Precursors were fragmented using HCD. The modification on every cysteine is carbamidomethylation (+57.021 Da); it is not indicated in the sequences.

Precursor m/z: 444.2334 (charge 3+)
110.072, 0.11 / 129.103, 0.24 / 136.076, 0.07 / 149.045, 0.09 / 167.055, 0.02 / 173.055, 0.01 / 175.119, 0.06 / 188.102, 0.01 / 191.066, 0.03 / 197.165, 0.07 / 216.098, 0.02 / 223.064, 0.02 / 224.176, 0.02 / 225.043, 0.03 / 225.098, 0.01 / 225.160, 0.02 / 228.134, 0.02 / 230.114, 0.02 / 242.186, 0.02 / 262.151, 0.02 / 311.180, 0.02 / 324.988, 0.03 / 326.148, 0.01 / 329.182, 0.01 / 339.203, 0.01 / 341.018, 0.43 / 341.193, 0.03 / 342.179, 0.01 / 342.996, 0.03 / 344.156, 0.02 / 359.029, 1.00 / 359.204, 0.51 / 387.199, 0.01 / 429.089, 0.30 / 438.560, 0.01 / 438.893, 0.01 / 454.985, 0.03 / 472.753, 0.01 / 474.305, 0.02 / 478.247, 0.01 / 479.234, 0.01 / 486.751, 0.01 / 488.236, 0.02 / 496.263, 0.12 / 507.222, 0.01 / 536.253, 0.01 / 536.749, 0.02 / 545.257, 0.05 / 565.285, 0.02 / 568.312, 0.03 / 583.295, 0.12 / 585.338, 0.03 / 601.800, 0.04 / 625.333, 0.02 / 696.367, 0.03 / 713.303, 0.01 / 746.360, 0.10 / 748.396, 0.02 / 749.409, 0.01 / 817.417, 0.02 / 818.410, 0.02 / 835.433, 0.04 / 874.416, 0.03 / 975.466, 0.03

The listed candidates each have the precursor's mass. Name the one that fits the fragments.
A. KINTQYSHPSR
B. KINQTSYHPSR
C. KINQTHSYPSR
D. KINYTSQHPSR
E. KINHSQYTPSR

Chosen: A (KINTQYSHPSR). Counting the matched b and y ions gives 16 for A, 13 for B, 11 for C, 11 for D and 9 for E.

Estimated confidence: almost certain
Peak assignments:
ion	m/z
y3	359.204
y5	583.295
y4	496.263
Imm-H	110.072
y6	746.360
Imm-Y	136.076
y1	175.119
y9^2+	545.257
b7	835.433
y10^2+	601.800
y7	874.416
b5	585.338
b5-NH3	568.312
y3-H2O	341.193
y8	975.466
b6	748.396
b7-H2O	817.417
b7-NH3	818.410
y5-H2O	565.285
b2-NH3	225.160
b2	242.186
y9-NH3^2+	536.749
internal NTQ	344.156
y8^2+	488.236
y2	262.151
b2-H2O	224.176
internal NTQY	507.222
parent-NH3^3+ isotope	438.893
internal INT	329.182
parent-NH3^3+	438.560
internal NTQ-H2O	326.148
y4-NH3	479.234
b8^2+	486.751
y3-NH3	342.179
y9-H2O^2+	536.253
b3-NH3	339.203